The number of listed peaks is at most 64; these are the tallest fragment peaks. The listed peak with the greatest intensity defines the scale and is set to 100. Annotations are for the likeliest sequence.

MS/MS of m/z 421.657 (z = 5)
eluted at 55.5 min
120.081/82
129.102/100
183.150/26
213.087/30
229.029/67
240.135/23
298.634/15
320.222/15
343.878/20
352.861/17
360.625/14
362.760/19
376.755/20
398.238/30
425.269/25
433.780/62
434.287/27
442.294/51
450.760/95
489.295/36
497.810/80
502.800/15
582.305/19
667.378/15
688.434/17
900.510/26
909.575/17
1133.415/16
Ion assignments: 688.434: y6 | 900.510: y8 +PD | 450.760: y8 2+ | 320.222: b5 2+ | 376.755: b6 2+ +I | 433.780: b7 2+ +N | 497.810: b8 2+ +Q | 240.135: b2-NH3 | 120.081: b2-H2O 2+ | 425.269: b7-NH3 2+ | 489.295: b8-NH3 2+ | 213.087: int. PD | 667.378: int. PDLKNV
Possible identities:
* KQLRLINQPLPDLKNVKS (good, 90%)
Mods: none
Monoisotopic mass: 2103.2528 Da
Share of listed intensity explained: 54%
Protein match: Microtubule-associated protein 2 (MAP2, P11137)
Taxon: Homo sapiens
Precursor neutral mass: 2103.249 Da

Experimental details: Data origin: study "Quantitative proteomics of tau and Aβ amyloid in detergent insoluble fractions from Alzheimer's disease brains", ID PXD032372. In terms of species, the sample is from Homo sapiens. Sample details: material: frontal cortex; clinical group: Alzheimer's disease. Peptides were generated by digestion with Lys-N. The instrument in this experiment was Orbitrap Eclipse; ions were fragmented by HCD.